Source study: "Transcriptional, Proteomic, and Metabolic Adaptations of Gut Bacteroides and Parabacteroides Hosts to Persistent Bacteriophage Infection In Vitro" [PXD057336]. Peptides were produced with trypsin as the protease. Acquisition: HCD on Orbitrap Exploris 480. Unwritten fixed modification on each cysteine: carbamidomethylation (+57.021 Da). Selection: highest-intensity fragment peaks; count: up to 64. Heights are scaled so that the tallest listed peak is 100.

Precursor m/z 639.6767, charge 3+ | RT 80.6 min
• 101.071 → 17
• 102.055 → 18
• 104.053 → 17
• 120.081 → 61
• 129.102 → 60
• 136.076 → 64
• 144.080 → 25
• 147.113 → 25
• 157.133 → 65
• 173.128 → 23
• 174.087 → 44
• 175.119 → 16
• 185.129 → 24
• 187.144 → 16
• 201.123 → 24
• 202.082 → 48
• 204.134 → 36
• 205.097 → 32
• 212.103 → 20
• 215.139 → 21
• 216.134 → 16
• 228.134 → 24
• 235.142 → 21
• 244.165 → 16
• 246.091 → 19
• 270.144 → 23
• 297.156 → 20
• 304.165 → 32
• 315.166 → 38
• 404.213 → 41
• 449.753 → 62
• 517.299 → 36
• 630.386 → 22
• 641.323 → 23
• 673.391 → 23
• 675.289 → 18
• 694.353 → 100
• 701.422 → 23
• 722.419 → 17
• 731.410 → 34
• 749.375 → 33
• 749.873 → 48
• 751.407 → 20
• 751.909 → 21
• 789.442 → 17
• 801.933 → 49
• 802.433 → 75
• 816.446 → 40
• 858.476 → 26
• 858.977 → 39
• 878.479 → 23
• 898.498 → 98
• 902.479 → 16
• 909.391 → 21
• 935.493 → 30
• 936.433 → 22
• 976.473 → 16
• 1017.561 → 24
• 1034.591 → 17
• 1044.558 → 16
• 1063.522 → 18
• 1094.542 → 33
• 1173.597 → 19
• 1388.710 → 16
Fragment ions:
m/z 102.055: imm E
m/z 129.102: y1-H2O
m/z 147.113: y1
m/z 174.087: a2
m/z 202.082: b2
m/z 204.134: y2
m/z 297.156: b3-H2O
m/z 315.166: b3
m/z 404.213: y4
m/z 517.299: y5
m/z 630.386: y6
m/z 701.422: y7
m/z 751.407: y14(2+)
m/z 751.909: y14(2+)+i
m/z 801.933: y15(2+)
m/z 802.433: y15(2+)+i
m/z 816.446: y8
m/z 858.476: y16(2+)
m/z 858.977: y16(2+)+i
m/z 1044.558: y10
m/z 1173.597: y11
Best candidate: NSLTLSKEEVDALIAEGK [0.99]
Formula: C82H141N21O31
Calculated monoisotopic mass: 1916.0102 Da
Error: -1.0 ppm
Share of listed intensity explained: 36%
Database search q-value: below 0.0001
From protein: Glutamate--tRNA ligase (gltX, A0A139L2X6)
Protein positions: 141-158
Taxon: Bacteroides intestinalis
Observed mass: 1916.008 Da
Residues the ladder does not order: N1-S2, L5-K7, E9-V10, A15-E16
Probably mixed in: MNPGQFYALPQSPQTLK (3+), giving b2 246.091, y6 673.391, b6 675.289, y8 898.498, b8 909.391